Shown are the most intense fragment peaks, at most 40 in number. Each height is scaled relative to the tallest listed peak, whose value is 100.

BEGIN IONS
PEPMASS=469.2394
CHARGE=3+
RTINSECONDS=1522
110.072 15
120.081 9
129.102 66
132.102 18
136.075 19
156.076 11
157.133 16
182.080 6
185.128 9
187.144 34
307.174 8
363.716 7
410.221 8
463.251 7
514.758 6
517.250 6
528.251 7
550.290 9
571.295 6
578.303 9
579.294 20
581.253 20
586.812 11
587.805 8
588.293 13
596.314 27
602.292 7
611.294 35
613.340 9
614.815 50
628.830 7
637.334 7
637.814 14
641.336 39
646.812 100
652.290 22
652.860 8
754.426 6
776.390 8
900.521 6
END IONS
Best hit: IANRGEIAC(cam)RVM(ox), probability 0.99
Intensity explained: 53%
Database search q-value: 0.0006
Stretches of unproven order: N3-E6, C9-R10, V11-M12
Peak assignments: 157.133 = a2+ | 185.128 = b2+ | 571.295 = b10++ | 579.294 = y10-CH4SO++ | 581.253 = y4+ | 588.293 = y5-CH4SO+ | 602.292 = y10-H2O++ | 611.294 = y10++ | 613.340 = a6+ | 614.815 = y11-CH4SO++ | 637.814 = y11-H2O++ | 641.336 = b6+ | 646.812 = y11++ | 652.290 = y5+ | 754.426 = b7+

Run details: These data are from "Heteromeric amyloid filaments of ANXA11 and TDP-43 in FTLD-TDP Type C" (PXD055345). Species: Homo sapiens. Proteins were proteolysed with chymotrypsin. The measurements used Q Exactive Plus as the mass spectrometer and HCD for fragmentation.